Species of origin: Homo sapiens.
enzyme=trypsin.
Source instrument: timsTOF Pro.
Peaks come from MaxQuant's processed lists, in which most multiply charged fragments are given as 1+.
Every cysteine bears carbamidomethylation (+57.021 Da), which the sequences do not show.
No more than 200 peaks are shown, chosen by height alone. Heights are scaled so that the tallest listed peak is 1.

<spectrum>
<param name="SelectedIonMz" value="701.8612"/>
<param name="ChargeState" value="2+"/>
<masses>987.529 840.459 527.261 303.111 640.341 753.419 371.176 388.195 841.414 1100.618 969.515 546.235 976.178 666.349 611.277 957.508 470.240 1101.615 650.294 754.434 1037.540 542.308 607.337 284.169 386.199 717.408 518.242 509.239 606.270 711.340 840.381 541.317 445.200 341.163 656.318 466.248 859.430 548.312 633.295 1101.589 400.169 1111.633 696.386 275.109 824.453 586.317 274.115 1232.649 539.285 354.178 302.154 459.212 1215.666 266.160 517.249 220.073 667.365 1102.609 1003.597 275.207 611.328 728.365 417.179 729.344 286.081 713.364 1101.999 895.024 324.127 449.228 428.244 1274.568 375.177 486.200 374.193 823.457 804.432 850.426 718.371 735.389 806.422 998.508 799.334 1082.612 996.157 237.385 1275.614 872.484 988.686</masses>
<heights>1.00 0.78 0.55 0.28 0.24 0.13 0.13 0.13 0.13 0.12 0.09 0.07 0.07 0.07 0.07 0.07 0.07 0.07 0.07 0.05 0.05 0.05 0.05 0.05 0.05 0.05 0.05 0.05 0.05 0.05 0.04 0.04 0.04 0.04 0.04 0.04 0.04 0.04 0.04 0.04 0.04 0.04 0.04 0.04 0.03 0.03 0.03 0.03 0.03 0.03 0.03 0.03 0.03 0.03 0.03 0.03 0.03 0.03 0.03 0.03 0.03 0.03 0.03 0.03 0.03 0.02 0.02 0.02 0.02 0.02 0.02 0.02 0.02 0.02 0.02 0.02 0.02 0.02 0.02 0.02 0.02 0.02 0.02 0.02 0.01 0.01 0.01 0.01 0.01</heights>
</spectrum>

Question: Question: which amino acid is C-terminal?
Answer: Lysine (K)

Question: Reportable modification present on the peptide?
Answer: Negative.

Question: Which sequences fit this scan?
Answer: GNMLFSLIGEGHK
ID confidence: 0.99

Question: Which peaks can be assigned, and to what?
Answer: 266.160 y2-18, 284.169 y2, 286.081 b3-17, 303.111 b3, 470.240 y4, 509.239 y5-18, 527.261 y5, 546.235 b5-17, 640.341 y6, 650.294 b6, 753.419 y7, 840.459 y8, 859.430 b8-17, 969.515 y9-18, 987.529 y9, 1082.612 y10-18, 1100.618 y10, 1101.615 y10 M+1, 1102.609 y10 M+2